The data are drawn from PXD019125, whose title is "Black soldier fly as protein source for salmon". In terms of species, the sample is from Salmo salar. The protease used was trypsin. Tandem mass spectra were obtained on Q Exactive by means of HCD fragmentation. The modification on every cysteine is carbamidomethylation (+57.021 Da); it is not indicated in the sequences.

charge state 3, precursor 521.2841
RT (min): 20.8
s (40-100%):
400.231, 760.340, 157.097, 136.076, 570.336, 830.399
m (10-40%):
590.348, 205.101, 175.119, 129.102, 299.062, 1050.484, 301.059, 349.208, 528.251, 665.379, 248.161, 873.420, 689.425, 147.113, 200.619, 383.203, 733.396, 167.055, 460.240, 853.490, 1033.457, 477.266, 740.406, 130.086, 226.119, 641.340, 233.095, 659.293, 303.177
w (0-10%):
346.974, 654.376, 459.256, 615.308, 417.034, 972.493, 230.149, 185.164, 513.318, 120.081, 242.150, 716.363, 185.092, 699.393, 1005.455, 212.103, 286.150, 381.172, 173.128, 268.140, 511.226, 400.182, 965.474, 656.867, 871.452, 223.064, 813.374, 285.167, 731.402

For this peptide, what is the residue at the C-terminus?
K, that is, lysine.

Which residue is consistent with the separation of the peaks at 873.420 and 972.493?
Gap 99.073: valine (V), residue mass 99.068.

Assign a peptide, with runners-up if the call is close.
{"TMQRQDLVIQTTK": 0.99}

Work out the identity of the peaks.
b6 at 760.340 | y5 at 590.348 | a2 at 205.101 | y1-H2O at 129.102 | y3 at 349.208 | internal QRQD at 528.251 | y11++ at 665.379 | y2 at 248.161 | b7 at 873.420 | y6 at 689.425 | y1 at 147.113 | y4-NH3 at 460.240 | y4 at 477.266 | y1-NH3 at 130.086 | b2 at 233.095 | y4-H2O at 459.256 | b8 at 972.493 | y2-H2O at 230.149 | y11-NH3++ at 656.867
Probably co-isolated: LTRDETNYGIPQR, 3+, precursor 521.60. Ions: y1 at 175.119 | y2 at 303.177 | y3 at 400.231 | y4 at 513.318 | y5 at 570.336 | b5 at 615.308 | b6 at 716.363 | y6 at 733.396 | b7 at 830.399 | b9 at 1050.484